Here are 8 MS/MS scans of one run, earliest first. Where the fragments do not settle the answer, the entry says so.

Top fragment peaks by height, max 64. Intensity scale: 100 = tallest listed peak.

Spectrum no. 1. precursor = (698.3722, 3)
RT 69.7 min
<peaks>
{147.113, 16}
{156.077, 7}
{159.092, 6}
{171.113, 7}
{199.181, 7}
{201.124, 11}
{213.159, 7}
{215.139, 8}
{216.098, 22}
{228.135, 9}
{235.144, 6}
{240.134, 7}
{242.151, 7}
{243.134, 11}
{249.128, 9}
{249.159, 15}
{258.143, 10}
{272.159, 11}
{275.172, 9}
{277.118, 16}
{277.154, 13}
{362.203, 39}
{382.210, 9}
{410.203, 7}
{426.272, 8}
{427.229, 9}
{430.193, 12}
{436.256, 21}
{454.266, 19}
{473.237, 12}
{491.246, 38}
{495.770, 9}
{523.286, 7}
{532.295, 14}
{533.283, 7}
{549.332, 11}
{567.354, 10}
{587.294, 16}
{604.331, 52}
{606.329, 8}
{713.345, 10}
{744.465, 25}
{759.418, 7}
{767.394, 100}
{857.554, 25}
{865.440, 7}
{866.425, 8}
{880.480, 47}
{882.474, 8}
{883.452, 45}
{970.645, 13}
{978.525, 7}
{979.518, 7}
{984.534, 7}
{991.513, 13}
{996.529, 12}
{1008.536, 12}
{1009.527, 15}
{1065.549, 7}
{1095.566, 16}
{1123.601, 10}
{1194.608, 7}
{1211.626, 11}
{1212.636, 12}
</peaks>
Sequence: IGPSVLNSDLSQLYLESQK at M+2, 99%
Backbone bonds with an ion: 13 of 18
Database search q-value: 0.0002
From protein: Ribulose-phosphate 3-epimerase (PSYICH_LOCUS12911, A0A9P0D7Z8)
Observed mass: 2092.095 Da (M+2 peak)
Ion assignments:
m/z 147.113: y1
m/z 171.113: b2
m/z 201.124: int(LS)
m/z 213.159: int(VL)
m/z 215.139: int(LE-CO)
m/z 216.098: int(SQ)
m/z 228.135: int(LN)
m/z 242.151: int(QL)
m/z 243.134: int(LE)
m/z 249.159: int(LY-CO)
m/z 258.143: y2-NH3
m/z 275.172: y2
m/z 277.154: int(LY)
m/z 362.203: y3
m/z 426.272: a5
m/z 430.193: int(LNSD)
m/z 436.256: b5-H2O
m/z 454.266: b5
m/z 473.237: y4-H2O
m/z 491.246: y4
m/z 495.770: y8-H2O(2+)
m/z 567.354: b6
m/z 604.331: y5
m/z 767.394: y6
m/z 865.440: b9-H2O
m/z 866.425: b9-NH3
m/z 880.480: y7
m/z 883.452: b9
m/z 978.525: b10-H2O
m/z 979.518: b10-NH3
m/z 991.513: y8-NH3
m/z 996.529: b10
m/z 1008.536: y8
m/z 1065.549: b11-H2O
m/z 1095.566: y9
m/z 1194.608: b12-NH3
m/z 1211.626: b12
m/z 1212.636: b12+i

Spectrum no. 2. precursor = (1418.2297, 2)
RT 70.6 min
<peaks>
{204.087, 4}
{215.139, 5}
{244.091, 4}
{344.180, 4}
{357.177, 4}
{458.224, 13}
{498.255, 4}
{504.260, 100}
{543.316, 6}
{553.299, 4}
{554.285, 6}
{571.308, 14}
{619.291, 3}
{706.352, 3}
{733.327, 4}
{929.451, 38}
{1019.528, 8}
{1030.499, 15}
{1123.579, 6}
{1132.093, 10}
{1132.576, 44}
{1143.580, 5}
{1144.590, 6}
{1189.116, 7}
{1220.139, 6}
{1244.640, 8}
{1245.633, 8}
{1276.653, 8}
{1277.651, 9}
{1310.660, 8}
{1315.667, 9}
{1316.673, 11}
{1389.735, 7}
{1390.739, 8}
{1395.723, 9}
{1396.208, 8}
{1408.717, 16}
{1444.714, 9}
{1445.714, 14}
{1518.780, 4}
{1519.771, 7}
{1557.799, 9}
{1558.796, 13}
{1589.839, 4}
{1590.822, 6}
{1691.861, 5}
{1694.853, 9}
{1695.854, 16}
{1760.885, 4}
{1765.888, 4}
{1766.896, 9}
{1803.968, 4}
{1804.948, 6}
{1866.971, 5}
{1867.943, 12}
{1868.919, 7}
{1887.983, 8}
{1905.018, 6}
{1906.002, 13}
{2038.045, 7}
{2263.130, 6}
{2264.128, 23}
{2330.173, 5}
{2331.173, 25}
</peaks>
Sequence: TIENLPEGLTAHLEATLTPVNDPTMR at M+2, 99%
Backbone bonds with an ion: 16 of 25
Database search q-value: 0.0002
From protein: Titin (PSYICH_LOCUS13344, A0A9P0D1M7)
Observed mass: 2834.445 Da (M+2 peak)
Ion assignments:
m/z 215.139: b2
m/z 244.091: int(EN)
m/z 344.180: b3
m/z 357.177: int(IEN)
m/z 458.224: b4
m/z 498.255: int(PEGLT)
m/z 504.260: y4
m/z 543.316: a5
m/z 553.299: b5-H2O
m/z 554.285: b5-NH3
m/z 571.308: b5
m/z 619.291: y5
m/z 733.327: y6
m/z 929.451: y8
m/z 1030.499: y9
m/z 1143.580: y10
m/z 1144.590: y10+i
m/z 1244.640: y11
m/z 1245.633: y23(2+)
m/z 1276.653: b12
m/z 1277.651: b12+i
m/z 1315.667: y12
m/z 1316.673: y12+i
m/z 1389.735: b13
m/z 1390.739: b13+i
m/z 1408.717: p-NH3(2+)
m/z 1444.714: y13
m/z 1445.714: y13+i
m/z 1518.780: b14
m/z 1519.771: b14+i
m/z 1557.799: y14
m/z 1558.796: y14+i
m/z 1589.839: b15
m/z 1694.853: y15
m/z 1695.854: y15+i
m/z 1765.888: y16
m/z 1766.896: y16+i
m/z 1803.968: b17
m/z 1887.983: b18-NH3
m/z 1905.018: b18
m/z 2263.130: y21
m/z 2264.128: y21+i
m/z 2330.173: b22
m/z 2331.173: b22+i

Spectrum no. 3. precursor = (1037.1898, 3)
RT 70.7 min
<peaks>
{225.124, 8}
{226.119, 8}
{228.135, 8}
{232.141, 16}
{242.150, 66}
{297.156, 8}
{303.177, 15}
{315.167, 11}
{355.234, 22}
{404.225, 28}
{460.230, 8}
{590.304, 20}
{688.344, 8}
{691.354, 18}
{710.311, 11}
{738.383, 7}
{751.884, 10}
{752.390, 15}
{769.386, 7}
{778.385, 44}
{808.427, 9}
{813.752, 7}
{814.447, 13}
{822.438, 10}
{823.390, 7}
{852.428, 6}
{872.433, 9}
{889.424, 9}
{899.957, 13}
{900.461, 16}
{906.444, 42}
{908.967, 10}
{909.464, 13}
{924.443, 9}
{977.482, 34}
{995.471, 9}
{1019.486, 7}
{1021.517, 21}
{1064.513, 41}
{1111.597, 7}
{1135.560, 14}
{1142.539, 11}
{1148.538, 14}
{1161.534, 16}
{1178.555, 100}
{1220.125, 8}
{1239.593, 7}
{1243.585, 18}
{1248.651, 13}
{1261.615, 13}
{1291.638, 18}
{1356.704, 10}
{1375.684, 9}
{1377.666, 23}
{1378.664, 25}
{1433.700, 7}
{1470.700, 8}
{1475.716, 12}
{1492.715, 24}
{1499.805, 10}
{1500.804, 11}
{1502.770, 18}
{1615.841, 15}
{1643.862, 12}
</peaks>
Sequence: FQEHLQLTNAGINATNITFATLTMESDK at M+1, 85%
Backbone bonds with an ion: 9 of 27
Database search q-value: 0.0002
From protein: Clathrin heavy chain (PSYICH_LOCUS11920, A0A9P0GDL2)
Observed mass: 3108.548 Da (M+1 peak)
Ion assignments:
m/z 710.311: y6
m/z 769.386: b14(2+)
m/z 823.390: y7
m/z 924.443: y8
m/z 995.471: y9
m/z 1142.539: y10
m/z 1239.593: b11
m/z 1243.585: y11
m/z 1470.700: y13

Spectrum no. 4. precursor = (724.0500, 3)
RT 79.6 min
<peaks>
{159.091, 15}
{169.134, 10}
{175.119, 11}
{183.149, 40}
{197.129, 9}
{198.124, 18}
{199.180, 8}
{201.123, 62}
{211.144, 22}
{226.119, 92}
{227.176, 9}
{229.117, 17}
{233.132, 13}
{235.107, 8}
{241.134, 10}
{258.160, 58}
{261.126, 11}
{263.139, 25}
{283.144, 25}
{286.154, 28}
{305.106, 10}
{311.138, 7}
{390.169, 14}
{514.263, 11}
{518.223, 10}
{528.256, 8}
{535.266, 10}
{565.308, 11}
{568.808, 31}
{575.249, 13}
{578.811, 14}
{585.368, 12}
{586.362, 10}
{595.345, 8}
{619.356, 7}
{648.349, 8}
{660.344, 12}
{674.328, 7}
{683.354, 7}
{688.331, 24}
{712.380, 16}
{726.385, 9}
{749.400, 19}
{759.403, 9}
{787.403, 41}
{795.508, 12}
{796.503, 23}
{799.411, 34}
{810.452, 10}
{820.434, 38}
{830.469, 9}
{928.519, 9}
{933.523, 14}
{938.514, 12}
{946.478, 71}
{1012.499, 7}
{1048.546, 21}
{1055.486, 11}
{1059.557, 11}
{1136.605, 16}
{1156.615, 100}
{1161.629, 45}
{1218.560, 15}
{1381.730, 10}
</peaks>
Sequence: M(ox)IEQGLVPQPIFSFYLNR at M+2, 99%
Backbone bonds with an ion: 13 of 17
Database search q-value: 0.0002
From protein: Peptidase A1 domain-containing protein (PSYICH_LOCUS2317, A0A9P0CCU8)
Observed mass: 2169.128 Da (M+2 peak)
Ion assignments:
m/z 175.119: y1
m/z 197.129: b2-CH4SO
m/z 233.132: a2
m/z 261.126: b2
m/z 390.169: b3
m/z 518.223: b4
m/z 565.308: y4
m/z 575.249: b5
m/z 578.811: y9(2+)
m/z 688.331: b6
m/z 712.380: y5
m/z 759.403: a7
m/z 787.403: b7
m/z 799.411: y6
m/z 946.478: y7
m/z 1059.557: y8
m/z 1156.615: y9
m/z 1381.730: y11

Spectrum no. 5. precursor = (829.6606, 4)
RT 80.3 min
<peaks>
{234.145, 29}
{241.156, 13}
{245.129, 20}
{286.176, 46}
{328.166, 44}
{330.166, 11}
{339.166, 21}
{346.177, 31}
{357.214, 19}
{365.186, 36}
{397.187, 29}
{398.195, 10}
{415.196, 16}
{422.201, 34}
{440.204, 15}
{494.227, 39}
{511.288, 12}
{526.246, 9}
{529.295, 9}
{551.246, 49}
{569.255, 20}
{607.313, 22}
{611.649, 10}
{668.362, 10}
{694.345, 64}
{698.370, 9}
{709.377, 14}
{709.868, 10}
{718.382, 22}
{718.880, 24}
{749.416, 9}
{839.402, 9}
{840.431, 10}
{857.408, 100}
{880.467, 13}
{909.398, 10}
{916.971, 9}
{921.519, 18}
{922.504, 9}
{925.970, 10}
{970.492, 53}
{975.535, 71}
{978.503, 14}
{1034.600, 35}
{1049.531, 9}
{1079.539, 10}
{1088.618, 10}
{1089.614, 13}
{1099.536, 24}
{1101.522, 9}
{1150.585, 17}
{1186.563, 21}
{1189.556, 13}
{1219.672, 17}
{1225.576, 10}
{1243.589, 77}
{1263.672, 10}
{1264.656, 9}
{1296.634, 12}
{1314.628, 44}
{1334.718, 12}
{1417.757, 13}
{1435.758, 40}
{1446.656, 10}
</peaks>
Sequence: TAIATALAHALGQDTPFTSMAGSEIYSLEMSK at M+3, 99%
Backbone bonds with an ion: 19 of 31
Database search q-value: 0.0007
From protein: RuvB-like helicase (PSYICH_LOCUS12951, A0A9P0GEB5)
Observed mass: 3314.613 Da (M+3 peak)
Ion assignments:
m/z 234.145: y2
m/z 245.129: int(PF)
m/z 286.176: b3
m/z 328.166: int(TPF-H2O)
m/z 330.166: int(SEI)
m/z 339.166: y6-NH3(2+)
m/z 346.177: int(TPF)
m/z 357.214: b4
m/z 365.186: y3
m/z 494.227: y4
m/z 511.288: b6-H2O
m/z 529.295: b6
m/z 607.313: y5
m/z 694.345: y6
m/z 709.377: b15-H2O(2+)
m/z 709.868: b15-NH3(2+)
m/z 718.382: b15(2+)
m/z 718.880: b15(2+)+i
m/z 839.402: y7-H2O
m/z 857.408: y7
m/z 921.519: b10
m/z 925.970: b19-NH3(2+)
m/z 970.492: y8
m/z 1034.600: b11
m/z 1099.536: y9
m/z 1186.563: y10
m/z 1219.672: b13
m/z 1225.576: y11-H2O
m/z 1243.589: y11
m/z 1314.628: y12
m/z 1334.718: b14
m/z 1417.757: b15-H2O
m/z 1435.758: b15

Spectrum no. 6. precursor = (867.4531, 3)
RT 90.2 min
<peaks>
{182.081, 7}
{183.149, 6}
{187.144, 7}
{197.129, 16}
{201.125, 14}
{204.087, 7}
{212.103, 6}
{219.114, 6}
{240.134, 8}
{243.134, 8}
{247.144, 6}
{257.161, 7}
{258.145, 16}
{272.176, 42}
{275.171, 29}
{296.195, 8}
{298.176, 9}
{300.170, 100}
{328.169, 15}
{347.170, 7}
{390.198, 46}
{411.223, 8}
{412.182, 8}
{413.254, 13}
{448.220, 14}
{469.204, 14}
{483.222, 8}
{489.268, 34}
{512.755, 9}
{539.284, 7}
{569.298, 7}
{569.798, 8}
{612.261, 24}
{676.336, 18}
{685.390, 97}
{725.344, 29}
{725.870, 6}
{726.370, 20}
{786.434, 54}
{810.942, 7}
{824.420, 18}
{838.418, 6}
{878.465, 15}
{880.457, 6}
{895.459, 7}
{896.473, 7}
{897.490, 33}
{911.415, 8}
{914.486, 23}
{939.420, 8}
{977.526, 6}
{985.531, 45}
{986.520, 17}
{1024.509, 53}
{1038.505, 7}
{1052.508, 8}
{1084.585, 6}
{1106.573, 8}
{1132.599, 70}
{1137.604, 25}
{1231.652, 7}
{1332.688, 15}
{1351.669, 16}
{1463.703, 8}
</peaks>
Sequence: IWISN(-nh3)GGLAEIMTVFAQTPVVDQK, 70%
Observed mass: 2599.337 Da
Ion assignments:
m/z 197.129: int(PV)
m/z 201.125: int(IS)
m/z 219.114: int(FA)
m/z 243.134: int(EI)
m/z 247.144: int(VF)
m/z 257.161: y2-H2O
m/z 258.145: y2-NH3
m/z 272.176: a2
m/z 275.171: y2
m/z 296.195: int(PVV)
m/z 298.176: int(TPV)
m/z 300.170: b2
m/z 347.170: int(FAQ)
m/z 390.198: y3
m/z 411.223: int(PVVD)
m/z 413.254: b3
m/z 448.220: int(FAQT)
m/z 489.268: y4
m/z 539.284: int(PVVDQ)
m/z 685.390: y6
m/z 786.434: y7
m/z 880.457: y16-NH3(2+)
m/z 895.459: b9
m/z 914.486: y8
m/z 985.531: y9
m/z 1024.509: b10
m/z 1132.599: y10
m/z 1351.669: b13-H2O

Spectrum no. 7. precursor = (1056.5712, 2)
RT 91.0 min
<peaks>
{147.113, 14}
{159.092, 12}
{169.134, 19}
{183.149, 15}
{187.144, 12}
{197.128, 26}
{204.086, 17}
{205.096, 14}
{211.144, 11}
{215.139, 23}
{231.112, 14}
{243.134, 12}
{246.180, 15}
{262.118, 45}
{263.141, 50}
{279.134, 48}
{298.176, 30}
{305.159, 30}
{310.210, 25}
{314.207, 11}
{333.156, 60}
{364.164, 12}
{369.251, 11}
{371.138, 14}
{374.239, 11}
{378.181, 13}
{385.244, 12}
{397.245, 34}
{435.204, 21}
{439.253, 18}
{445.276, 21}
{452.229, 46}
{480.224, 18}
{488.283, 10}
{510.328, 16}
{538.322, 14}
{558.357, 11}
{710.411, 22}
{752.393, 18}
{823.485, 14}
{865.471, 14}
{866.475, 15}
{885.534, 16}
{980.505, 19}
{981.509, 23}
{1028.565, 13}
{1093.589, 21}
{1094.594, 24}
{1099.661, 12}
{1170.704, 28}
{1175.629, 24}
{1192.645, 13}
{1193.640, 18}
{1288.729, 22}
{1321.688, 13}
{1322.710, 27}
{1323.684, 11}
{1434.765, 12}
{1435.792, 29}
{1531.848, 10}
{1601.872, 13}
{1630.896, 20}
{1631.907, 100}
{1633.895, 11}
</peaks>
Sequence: GFGAFPVLEVLDLTYNNLK at M+2, 99%
Backbone bonds with an ion: 14 of 18
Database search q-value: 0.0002
From protein: Disease resistance R13L4/SHOC-2-like LRR domain-containing protein (PSYICH_LOCUS2098, A0A9P0CJR2)
Observed mass: 2111.128 Da (M+2 peak)
Ion assignments:
m/z 147.113: y1
m/z 205.096: b2
m/z 262.118: b3
m/z 305.159: a4
m/z 310.210: int(PVL)
m/z 333.156: b4
m/z 374.239: y3
m/z 439.253: int(PVLE)
m/z 452.229: a5
m/z 480.224: b5
m/z 488.283: y4
m/z 538.322: int(PVLEV)
m/z 752.393: y6
m/z 865.471: y7
m/z 866.475: y7+i
m/z 980.505: y8
m/z 981.509: y8+i
m/z 1093.589: y9
m/z 1094.594: y9+i
m/z 1175.629: y10-NH3
m/z 1192.645: y10
m/z 1193.640: y10+i
m/z 1321.688: y11
m/z 1434.765: y12
m/z 1630.896: y14
m/z 1631.907: y14+i

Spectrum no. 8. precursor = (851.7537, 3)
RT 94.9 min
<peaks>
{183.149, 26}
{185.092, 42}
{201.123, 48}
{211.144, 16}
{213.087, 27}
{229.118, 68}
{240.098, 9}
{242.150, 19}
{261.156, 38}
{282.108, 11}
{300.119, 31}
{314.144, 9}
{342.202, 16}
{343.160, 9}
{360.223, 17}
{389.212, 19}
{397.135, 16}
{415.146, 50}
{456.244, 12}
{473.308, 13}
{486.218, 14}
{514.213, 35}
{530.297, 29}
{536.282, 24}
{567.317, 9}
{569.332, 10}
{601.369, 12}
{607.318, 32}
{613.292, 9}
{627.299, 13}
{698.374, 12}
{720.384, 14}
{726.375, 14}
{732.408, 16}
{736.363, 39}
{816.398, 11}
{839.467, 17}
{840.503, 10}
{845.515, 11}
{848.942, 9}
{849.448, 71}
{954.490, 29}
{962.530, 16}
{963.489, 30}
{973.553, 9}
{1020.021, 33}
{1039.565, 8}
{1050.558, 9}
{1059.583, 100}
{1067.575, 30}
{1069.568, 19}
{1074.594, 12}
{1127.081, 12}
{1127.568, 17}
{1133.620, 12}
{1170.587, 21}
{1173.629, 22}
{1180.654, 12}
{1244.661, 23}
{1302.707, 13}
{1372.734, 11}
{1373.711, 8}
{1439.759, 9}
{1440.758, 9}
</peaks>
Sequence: DPSDVLNDWAHDLTQLMQLVNK at M+1, 99%
Backbone bonds with an ion: 15 of 21
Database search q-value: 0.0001
From protein: PCI domain-containing protein (PSYICH_LOCUS10605, A0A9P0GHI3)
Observed mass: 2552.239 Da (M+1 peak)
Ion assignments:
m/z 185.092: a2
m/z 213.087: b2
m/z 261.156: y2
m/z 282.108: b3-H2O
m/z 300.119: b3
m/z 343.160: int(LND)
m/z 360.223: y3
m/z 397.135: b4-H2O
m/z 415.146: b4
m/z 473.308: y4
m/z 486.218: a5
m/z 514.213: b5
m/z 601.369: y5
m/z 627.299: b6
m/z 720.384: y12(2+)
m/z 732.408: y6
m/z 848.942: y14(2+)
m/z 849.448: y14(2+)+i
m/z 963.489: y16(2+)
m/z 973.553: y8
m/z 1020.021: y17(2+)
m/z 1069.568: y18(2+)
m/z 1074.594: y9
m/z 1127.081: y19(2+)
m/z 1170.587: y20(2+)
m/z 1302.707: y11
m/z 1439.759: y12
m/z 1440.758: y12+i

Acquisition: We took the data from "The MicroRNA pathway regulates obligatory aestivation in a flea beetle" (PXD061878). Derived from Psylliodes chrysocephalus. Sample conditions: material: whole body, adult females (pool of 4). Digestion was done with trypsin. The peptide ions were fragmented by HCD; the mass spectrometer was Q Exactive.